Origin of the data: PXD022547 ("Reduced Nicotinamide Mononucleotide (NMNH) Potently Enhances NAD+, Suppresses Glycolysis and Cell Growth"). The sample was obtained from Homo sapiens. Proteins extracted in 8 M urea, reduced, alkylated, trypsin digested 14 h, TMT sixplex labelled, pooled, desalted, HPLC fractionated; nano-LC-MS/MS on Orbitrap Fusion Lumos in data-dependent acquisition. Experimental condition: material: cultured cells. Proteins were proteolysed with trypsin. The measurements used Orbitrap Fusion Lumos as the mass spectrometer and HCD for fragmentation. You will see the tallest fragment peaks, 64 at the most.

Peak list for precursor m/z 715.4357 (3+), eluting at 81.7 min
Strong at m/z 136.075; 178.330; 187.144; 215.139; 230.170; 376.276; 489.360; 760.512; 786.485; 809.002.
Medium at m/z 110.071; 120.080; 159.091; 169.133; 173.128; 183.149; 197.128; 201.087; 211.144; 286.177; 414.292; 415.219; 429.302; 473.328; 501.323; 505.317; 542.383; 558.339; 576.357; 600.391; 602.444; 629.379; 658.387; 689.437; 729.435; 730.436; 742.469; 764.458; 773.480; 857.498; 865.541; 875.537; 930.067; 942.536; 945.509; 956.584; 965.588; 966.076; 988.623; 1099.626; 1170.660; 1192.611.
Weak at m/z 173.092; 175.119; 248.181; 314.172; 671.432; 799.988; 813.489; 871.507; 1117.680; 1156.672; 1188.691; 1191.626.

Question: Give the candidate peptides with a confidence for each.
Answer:
- TLAEIAK[TMT6plex]AELDGTILK[TMT6plex], 0.99

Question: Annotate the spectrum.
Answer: 376.276 (y1); 187.144 (a2); 489.360 (y2); 230.170 (cleaved tag); 809.002 (y11(2+)); 760.512 (y5); 215.139 (b2); 875.537 (y6); 602.444 (y3); 965.588 (y14(2+)); 286.177 (b3); 930.067 (y13(2+)); 988.623 (y7); 865.541 (y12(2+)); 505.317 (b8-H2O(2+)); 956.584 (b7); 629.379 (internal-AK[TMT6plex]AE); 773.480 (y10(2+)); 415.219 (b4); 201.087 (internal-AE); 429.302 (internal-AK[TMT6plex]); 197.128 (b2-H2O); 542.383 (internal-IAK[TMT6plex]); 1188.691 (y9); 1117.680 (y8); 1156.672 (b9); 173.092 (internal-AE-CO); 671.432 (internal-EIAK[TMT6plex]); 314.172 (internal-LAE); 799.988 (y11-H2O(2+))

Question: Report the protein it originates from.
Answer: Paraspeckle component 1 (PSPC1, Q8WXF1), residues 128 to 143.

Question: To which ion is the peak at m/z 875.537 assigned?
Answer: m/z 875.537 is labelled y6, which refers to the last 6 residues (DGTILK), charge 1+.